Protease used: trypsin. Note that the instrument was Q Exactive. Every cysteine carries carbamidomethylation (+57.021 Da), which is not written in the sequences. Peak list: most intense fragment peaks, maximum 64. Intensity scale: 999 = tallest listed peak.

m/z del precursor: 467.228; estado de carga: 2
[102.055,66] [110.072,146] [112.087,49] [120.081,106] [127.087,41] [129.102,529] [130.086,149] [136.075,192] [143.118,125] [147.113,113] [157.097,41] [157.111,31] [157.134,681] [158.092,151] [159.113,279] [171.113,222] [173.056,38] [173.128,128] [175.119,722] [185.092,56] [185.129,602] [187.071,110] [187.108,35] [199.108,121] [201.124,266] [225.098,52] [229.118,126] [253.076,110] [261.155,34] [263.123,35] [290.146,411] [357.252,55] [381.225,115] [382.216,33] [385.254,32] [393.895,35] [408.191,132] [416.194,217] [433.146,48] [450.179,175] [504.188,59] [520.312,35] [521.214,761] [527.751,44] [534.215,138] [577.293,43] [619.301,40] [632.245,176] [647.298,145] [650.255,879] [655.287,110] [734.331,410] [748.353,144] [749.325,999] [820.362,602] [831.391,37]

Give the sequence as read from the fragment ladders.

The precursor's neutral mass is 932.441 Da, given m/z 467.228 and charge 2+.

y ladder as read from the C-terminus, with water plus a proton (19.018) as the base:
y1 175.119: +156.101 = R
y2 290.146: +115.027 = D
y3 450.179: +160.033 = C(+57.02)
y4 521.214: +71.035 = A
y5 650.255: +129.041 = E
y6 749.325: +99.070 = V
y7 820.362: +71.037 = A
From the final y ion to the full peptide (MH+): 113.09 = L/I

The peptide comes out as IAVEACDR, calculated mass 932.439 Da. The mass differences alone cannot distinguish L from I.

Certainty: high
Labelled peaks: y(6) = 749.33 | y(5) = 650.26 | y(4) = 521.21 | y(1) = 175.12 | a(2) = 157.13 | b(2) = 185.13 | y(7) = 820.36 | y(2) = 290.15 | int VE-CO = 201.12 | int AV = 171.11 | y(5)-H2O = 632.25 | y(3) = 450.18 | y(1)-NH3 = 158.09 | int VE = 229.12 | int AV-CO = 143.12 | immonium E = 102.06 | y(4)-NH3 = 504.19 | immonium R-NH3 = 112.09 | y(3)-NH3 = 433.15